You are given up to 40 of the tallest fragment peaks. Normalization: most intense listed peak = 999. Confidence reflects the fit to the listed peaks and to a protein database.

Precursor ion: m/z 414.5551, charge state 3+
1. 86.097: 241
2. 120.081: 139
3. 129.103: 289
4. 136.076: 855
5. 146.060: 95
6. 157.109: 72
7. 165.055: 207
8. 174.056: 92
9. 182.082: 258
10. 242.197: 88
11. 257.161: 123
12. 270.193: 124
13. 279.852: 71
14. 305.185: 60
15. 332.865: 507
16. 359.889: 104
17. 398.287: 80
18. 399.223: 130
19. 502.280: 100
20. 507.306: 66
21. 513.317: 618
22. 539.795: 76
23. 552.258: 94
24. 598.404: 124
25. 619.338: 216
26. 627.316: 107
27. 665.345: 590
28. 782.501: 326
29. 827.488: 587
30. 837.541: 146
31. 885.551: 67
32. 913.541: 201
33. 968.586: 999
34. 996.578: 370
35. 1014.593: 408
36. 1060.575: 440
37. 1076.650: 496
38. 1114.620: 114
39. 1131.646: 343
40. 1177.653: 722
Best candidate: RIKDIRMM(ox)Y
ID confidence: leaning, 75%
Close rivals: RIKDIRM(ox)MY - doubtful, 20%
Localization is not certain.
Source protein: Acetyl-CoA carboxylase 1 (ACACA, Q13085)
Organism: Homo sapiens
Matched peaks for the first candidate:
m/z 136.08: imm. Y
m/z 513.32: b4
m/z 665.35: y5-CH4SO
m/z 1060.58: b8
m/z 996.58: b8-CH4SO
m/z 782.50: b6
m/z 182.08: y1
m/z 86.10: imm. L/I
m/z 913.54: b7
m/z 270.19: b2
m/z 257.16: b4++
m/z 552.26: y4-CH4SO
m/z 242.20: a2
m/z 398.29: b3
m/z 885.55: a7

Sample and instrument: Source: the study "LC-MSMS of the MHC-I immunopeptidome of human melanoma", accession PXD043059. The sample was sourced from Homo sapiens. The sample: extract: MHC class I immunoprecipitated peptides. A protease was not used on the sample before the peptides were measured. Acquisition was done on orbitrap.